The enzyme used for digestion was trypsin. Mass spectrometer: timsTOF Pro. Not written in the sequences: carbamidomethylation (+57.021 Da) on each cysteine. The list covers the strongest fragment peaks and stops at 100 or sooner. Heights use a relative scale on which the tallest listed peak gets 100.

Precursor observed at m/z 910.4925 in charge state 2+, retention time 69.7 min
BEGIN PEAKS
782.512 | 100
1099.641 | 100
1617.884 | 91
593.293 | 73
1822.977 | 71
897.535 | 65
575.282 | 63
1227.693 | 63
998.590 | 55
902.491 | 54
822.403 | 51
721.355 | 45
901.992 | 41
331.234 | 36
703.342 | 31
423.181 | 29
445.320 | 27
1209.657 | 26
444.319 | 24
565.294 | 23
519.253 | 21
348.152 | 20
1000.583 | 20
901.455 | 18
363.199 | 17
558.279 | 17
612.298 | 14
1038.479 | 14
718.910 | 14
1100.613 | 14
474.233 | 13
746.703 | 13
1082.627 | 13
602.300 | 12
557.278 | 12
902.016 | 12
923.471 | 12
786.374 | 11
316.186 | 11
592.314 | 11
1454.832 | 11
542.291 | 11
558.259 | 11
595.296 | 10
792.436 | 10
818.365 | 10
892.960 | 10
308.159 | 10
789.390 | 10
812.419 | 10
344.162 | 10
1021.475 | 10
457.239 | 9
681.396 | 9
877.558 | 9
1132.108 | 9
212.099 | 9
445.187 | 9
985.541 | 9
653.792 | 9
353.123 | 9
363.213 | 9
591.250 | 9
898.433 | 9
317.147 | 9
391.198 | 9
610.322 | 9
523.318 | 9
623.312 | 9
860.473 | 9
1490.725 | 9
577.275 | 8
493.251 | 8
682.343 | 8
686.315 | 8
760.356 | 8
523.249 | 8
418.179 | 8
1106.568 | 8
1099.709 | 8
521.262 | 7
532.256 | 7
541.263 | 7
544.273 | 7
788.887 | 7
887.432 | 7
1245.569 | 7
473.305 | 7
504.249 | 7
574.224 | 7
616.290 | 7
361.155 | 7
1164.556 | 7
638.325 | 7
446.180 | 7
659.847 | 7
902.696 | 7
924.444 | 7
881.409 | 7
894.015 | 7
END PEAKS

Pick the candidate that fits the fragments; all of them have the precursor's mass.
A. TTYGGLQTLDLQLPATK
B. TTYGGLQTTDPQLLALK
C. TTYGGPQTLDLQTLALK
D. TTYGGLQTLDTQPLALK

Answer: B, TTYGGLQTTDPQLLALK. In terms of matched b and y ions, the counts are 9 for A, 14 for B, 5 for C and 11 for D.

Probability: 99%
Peak identities:
* 331.234 = y3
* 348.152 = b3-H2O
* 391.198 = int YGGL
* 423.181 = b4
* 444.319 = y4
* 565.294 = a6
* 575.282 = b6-H2O
* 593.293 = b6
* 703.342 = b7-H2O
* 718.910 = y14-H2O^2
* 721.355 = b7
* 782.512 = y7
* 822.403 = b8
* 897.535 = y8
* 901.992 = prec-NH3^2
* 902.491 = prec-NH3^2 iso1
* 998.590 = y9
* 1038.479 = b10
* 1082.627 = y10-NH3
* 1099.641 = y10
* 1227.693 = y11
* 1245.569 = b12-H2O
* 1454.832 = y14
* 1617.884 = y15